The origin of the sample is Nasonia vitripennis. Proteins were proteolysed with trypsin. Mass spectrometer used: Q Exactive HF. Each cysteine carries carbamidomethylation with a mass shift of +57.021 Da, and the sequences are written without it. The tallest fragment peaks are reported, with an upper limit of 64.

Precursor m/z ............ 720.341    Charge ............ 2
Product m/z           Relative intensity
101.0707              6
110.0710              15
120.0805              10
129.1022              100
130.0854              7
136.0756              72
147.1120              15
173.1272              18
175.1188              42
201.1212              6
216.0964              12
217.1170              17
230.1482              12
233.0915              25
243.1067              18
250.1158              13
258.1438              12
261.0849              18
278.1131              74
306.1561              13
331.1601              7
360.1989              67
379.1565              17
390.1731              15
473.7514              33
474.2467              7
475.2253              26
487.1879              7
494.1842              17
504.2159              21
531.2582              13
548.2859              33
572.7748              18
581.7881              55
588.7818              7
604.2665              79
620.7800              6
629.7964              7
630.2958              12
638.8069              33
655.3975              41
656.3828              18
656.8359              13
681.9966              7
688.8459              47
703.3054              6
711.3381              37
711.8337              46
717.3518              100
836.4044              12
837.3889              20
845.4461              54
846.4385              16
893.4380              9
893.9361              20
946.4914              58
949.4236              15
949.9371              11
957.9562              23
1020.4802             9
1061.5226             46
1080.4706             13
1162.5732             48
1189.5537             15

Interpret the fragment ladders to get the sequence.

The precursor's neutral mass is 1438.667 Da, given m/z 720.341 and charge 2+.

y series, C-terminal residue first, counted from water plus a proton (19.018):
y1 175.1188: +156.1010 = R
y3 360.1989: +185.0801 = maybe A + N, or G + Q; order not shown
y4 475.2253: +115.0264 = D
y5 604.2665: +129.0412 = E
y6 717.3518: +113.0853 = L/I
y7 845.4461: +128.0943 = K
y8 946.4914: +101.0453 = T
y9 1061.5226: +115.0312 = D
y10 1162.5732: +101.0506 = T
From: last y ion; to: whole peptide (MH+); difference: 277.10 = maybe N + Y; order not shown

b ions: N-terminus first, starting mass one proton (1.007):
b2 278.1131: +277.1058 = maybe N + Y; order not shown
b3 379.1565: +101.0434 = T
b4 494.1842: +115.0277 = D
b 836.4044: +342.2202 = residues not identified by this step
b 1080.4706: +244.0662 = maybe D + E; order not shown
Last b ion to MH+ minus water: 341.19 = residues not identified by this step

That gives <gap 277.1058>TDTKLED<gap 185.0801>R; these steps do not settle the rest. L stands for leucine or isoleucine, which have the same mass.

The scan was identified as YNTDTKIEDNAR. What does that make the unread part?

- YN: calculated 277.106, observed 277.1058
- NA: calculated 185.080, observed 185.0801
Peptide mass: 1438.669 Da (calculated).

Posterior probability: 99%
Identified fragments: 136.08 is immonium Y, 175.12 is y1, 216.10 is internal-NT, 230.15 is internal-TK, 250.12 is a2, 261.08 is b2-NH3, 278.11 is b2, 360.20 is y3, 379.16 is b3, 473.75 is y8 2+, 475.23 is y4, 494.18 is b4, 531.26 is y9 2+, 572.77 is y10-H2O 2+, 581.79 is y10 2+, 604.27 is y5, 629.80 is y11-H2O 2+, 630.30 is y11-NH3 2+, 638.81 is y11 2+, 711.34 is precursor-H2O 2+, 711.83 is precursor-NH3 2+, 717.35 is y6, 836.40 is b7, 845.45 is y7, 946.49 is y8, 1061.52 is y9, 1080.47 is b9, 1162.57 is y10